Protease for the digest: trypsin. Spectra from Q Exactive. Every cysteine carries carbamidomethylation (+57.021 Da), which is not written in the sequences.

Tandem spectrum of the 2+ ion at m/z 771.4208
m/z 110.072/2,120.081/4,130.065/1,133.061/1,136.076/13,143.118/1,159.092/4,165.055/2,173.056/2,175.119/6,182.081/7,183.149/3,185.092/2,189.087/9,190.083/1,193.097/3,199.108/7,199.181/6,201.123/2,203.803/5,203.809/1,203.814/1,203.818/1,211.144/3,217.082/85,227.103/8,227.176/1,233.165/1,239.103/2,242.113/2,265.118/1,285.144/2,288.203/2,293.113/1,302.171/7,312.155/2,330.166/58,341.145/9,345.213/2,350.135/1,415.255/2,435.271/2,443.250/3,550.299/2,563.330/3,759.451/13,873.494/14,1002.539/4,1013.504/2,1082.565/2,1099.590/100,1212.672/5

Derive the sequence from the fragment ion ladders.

Precursor m/z 771.4208 at 2+ works out to 1540.827 Da neutral mass.

Reading the y ions from the C-terminus, with water plus a proton (19.018) as the start:
y1 175.119: +156.101 = R
y2 288.203: +113.084 = L/I
y3 435.271: +147.068 = F
y4 563.330: +128.059 = Q
y6 759.451: +196.121 = a gap that could be P + V
y7 873.494: +114.043 = N
y8 1002.539: +129.045 = E
y9 1099.590: +97.051 = P
y10 1212.672: +113.082 = L/I
Last y -> MH+ (whole peptide): 329.16 = a gap that this step does not resolve

b fragments, read from the N-terminus, starting with one proton (1.007):
b2 217.082: +216.075 = a gap that could be D + T, or E + S
b3 330.166: +113.084 = L/I
b4 443.250: +113.084 = L/I

From these steps alone: [216.075]LLPEN[196.121]QFLR. L is written for L/I.

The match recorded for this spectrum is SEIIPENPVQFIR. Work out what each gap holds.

SE accounts for the 216.075 gap (calc. 216.075).
PV accounts for the 196.121 gap (calc. 196.121).
Its calculated mass is 1540.825 Da, and the precursor gives 1540.827.

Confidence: high, 99%
Identified fragments: [(120.081, "Imm-F"), (175.119, "y1"), (183.149, "int IP-CO"), (189.087, "a2"), (199.108, "int PE-CO"), (199.181, "int II-CO"), (211.144, "int IP"), (217.082, "b2"), (227.103, "int PE"), (227.176, "int II"), (288.203, "y2"), (302.171, "a3"), (312.155, "b3-H2O"), (330.166, "b3"), (341.145, "int PEN"), (415.255, "a4"), (435.271, "y3"), (443.250, "b4"), (550.299, "y9++"), (563.330, "y4"), (759.451, "y6"), (873.494, "y7"), (1002.539, "y8"), (1082.565, "y9-NH3"), (1099.590, "y9"), (1212.672, "y10")]